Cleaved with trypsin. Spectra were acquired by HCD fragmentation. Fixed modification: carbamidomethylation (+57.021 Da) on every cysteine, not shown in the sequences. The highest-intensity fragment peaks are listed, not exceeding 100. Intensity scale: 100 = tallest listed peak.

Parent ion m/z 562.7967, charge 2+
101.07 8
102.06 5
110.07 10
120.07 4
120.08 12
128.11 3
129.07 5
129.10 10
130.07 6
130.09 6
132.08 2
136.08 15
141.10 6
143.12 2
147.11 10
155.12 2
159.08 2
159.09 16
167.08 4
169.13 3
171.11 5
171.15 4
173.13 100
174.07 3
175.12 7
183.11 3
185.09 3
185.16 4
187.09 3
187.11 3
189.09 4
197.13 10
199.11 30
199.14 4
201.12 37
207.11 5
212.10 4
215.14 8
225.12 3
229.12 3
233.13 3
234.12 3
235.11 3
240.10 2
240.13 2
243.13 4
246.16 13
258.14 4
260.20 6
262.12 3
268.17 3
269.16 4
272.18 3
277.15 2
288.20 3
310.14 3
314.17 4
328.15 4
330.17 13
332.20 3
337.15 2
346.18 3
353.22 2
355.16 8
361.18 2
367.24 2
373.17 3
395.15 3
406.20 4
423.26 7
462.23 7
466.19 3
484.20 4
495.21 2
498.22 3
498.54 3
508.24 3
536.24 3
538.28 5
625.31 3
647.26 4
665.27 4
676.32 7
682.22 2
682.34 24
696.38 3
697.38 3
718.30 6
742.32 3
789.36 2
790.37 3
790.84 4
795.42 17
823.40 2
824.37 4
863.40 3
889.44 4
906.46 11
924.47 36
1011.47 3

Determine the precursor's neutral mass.
That works out to 1123.579 Da: (m/z − 1.00728) × 2.

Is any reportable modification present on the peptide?
None.

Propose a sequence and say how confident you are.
{"TVELGSDYLK": 0.99}

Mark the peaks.
* 147.11 = y1
* 260.20 = y2
* 423.26 = y3
* 538.28 = y4
* 625.31 = y5
* 682.34 = y6
* 795.42 = y7
* 924.47 = y8
* 201.12 = b2
* 330.17 = b3
* 129.10 = y1-H2O
* 130.09 = y1-NH3
* 906.46 = y8-H2O
* 183.11 = b2-H2O
* 173.13 = a2
* 143.12 = internal LG-CO
* 171.11 = internal LG
* 215.14 = internal EL-CO
* 225.12 = internal EL-H2O
* 229.12 = internal VE
* 240.13 = internal LGS-H2O
* 243.13 = internal EL
* 258.14 = internal LGS
* 277.15 = internal YL
* 373.17 = internal LGSD
* 102.06 = immonium E
* 136.08 = immonium Y

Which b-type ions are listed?
b2 and b3.